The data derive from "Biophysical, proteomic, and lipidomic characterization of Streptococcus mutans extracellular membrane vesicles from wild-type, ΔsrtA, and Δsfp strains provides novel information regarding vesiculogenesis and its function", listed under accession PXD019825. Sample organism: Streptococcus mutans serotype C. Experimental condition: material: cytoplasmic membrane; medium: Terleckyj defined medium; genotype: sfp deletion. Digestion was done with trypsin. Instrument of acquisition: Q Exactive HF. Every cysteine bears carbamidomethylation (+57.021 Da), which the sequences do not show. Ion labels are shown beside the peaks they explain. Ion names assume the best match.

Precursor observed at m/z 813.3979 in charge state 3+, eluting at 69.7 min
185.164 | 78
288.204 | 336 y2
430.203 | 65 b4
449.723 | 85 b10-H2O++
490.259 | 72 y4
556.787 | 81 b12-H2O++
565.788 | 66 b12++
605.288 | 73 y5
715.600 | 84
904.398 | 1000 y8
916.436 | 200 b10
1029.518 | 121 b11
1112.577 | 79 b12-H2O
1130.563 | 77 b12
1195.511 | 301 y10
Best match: TGRN(+0.98)GLSGTAITLYQPSDDSDIR - high, 85%; alternatively another sequence or form - very low, 15%
PTMs: deamidation on N4; Calculated monoisotopic mass: 2437.1721 Da; Error: -0.1 ppm; Intensity explained: 94%; Bonds covered: 9 of 22; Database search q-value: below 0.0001; Measured neutral mass: 2437.172 Da